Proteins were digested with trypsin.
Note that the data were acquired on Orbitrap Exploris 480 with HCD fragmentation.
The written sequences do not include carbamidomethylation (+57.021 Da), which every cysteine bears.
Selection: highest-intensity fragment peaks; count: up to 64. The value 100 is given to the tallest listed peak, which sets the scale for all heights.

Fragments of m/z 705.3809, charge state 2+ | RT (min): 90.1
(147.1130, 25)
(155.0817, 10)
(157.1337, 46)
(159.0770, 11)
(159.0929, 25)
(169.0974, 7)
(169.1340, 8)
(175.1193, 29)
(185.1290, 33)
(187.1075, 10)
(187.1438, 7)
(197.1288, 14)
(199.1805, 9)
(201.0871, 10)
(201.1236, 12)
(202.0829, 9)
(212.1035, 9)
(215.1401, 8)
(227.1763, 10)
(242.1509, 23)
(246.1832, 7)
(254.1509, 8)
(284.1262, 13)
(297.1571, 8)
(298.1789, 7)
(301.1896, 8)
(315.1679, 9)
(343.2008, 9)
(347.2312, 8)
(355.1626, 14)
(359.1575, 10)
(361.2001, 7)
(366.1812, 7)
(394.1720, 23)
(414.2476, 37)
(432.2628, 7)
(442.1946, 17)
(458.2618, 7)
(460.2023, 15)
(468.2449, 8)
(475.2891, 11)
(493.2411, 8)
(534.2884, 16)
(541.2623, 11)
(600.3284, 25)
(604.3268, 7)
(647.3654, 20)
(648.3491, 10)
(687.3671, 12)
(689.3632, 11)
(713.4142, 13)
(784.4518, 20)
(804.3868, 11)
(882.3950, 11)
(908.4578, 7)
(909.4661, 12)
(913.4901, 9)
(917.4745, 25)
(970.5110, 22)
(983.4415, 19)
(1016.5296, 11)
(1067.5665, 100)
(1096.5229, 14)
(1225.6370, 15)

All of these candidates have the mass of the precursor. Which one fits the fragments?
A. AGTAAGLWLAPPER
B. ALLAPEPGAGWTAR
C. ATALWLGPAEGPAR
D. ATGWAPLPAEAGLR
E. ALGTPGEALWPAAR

E
Matching the b and y ions to the spectrum gives 1 for A, 3 for B, 2 for C, 1 for D and 13 for E.

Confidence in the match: near certain
Peak identities: {"175.1193": "y1 +R", "414.2476": "y4 +PAA", "600.3284": "y5 +W", "713.4142": "y6 +L", "784.4518": "y7 +A", "913.4901": "y8 +E", "970.5110": "y9 +G", "1067.5665": "y10 +P", "534.2884": "y10(2+)", "1225.6370": "y12 +GT", "185.1290": "b2 +AL", "242.1509": "b3 +G", "343.2008": "b4 +T", "157.1337": "a2", "155.0817": "internal PG", "159.0770": "internal GT", "169.0974": "internal PA", "201.0871": "internal EA", "284.1262": "internal PGE", "355.1626": "internal PGEA", "468.2449": "internal PGEAL", "159.0929": "Imm-W"}